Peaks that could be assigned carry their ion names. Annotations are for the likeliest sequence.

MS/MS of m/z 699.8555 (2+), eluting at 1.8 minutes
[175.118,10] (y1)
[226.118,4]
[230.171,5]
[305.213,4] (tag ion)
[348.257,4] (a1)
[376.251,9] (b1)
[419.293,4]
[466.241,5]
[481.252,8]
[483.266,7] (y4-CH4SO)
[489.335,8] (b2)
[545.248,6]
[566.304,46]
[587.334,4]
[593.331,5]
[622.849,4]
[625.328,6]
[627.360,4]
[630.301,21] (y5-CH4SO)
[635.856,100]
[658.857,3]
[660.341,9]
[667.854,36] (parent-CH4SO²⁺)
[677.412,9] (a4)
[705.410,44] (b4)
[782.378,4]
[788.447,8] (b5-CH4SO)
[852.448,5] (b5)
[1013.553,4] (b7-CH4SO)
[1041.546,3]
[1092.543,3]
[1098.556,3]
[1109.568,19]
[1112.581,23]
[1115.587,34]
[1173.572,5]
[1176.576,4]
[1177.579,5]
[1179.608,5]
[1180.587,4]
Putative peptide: [TMTpro]-ALTDM[Oxidation]PQM[Oxidation]R
ID confidence: 99%
Modifications: a TMTpro tag on the N-terminus, oxidation on M5 and oxidation on M8
Chemical formula: C51[13C]7H100N14[15N]2O19S2
Monoisotopic mass: 1397.6968 Da
Intensity explained: 34%
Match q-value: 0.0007
Protein's organism: Homo sapiens
Neutral mass: 1397.696 Da

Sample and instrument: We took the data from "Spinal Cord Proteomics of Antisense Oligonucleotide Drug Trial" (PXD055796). Organism: Homo sapiens. Sample details: run type: fraction series; material: spinal cord tissue; extract: high-pH reversed-phase peptide fraction; fraction: 60. For digestion, trypsin was used. Tandem mass spectra were obtained on Orbitrap Astral by means of HCD fragmentation.